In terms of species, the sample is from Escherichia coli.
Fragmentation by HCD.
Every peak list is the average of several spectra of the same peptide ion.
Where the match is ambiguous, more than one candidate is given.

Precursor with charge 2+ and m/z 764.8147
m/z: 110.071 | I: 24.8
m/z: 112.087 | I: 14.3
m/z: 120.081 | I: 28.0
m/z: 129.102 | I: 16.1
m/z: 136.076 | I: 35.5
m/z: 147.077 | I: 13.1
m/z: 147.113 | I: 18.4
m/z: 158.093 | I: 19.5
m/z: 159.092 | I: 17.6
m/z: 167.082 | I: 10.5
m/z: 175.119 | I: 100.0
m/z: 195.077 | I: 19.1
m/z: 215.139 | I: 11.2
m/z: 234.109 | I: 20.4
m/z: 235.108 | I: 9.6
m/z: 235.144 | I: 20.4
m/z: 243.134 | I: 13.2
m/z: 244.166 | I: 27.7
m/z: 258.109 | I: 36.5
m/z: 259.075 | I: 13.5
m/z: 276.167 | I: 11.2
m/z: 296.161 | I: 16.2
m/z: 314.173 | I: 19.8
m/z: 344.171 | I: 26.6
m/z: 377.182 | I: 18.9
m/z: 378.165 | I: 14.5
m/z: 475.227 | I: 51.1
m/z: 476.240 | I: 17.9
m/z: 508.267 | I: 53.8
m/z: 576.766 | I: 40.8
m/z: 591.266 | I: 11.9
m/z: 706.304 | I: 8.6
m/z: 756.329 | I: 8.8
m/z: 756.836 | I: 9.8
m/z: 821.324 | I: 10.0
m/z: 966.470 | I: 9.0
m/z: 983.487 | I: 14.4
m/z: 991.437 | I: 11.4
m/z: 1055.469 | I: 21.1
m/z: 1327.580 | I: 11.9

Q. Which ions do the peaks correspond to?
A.
Imm-R-NH3: 112.087
Imm-F: 120.081
y1-NH3+: 158.093
y1+: 175.119
b2-NH3+: 259.075
y2+: 276.167
y4+: 476.240
y5+: 591.266
y6+: 706.304
y7+: 821.324
y9+: 991.437

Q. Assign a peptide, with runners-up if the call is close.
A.
1. QM[Oxidation]FDGLDDDAETR (99%)

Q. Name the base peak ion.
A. At m/z 175.119: y1+, corresponding to the last residue (R), charge 1+.

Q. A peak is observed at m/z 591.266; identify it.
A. Identity of m/z 591.266: y5+ - the last 5 residues (DAETR), charge 1+.

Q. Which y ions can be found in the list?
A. y1, y2, y4, y5, y6, y7 and y9.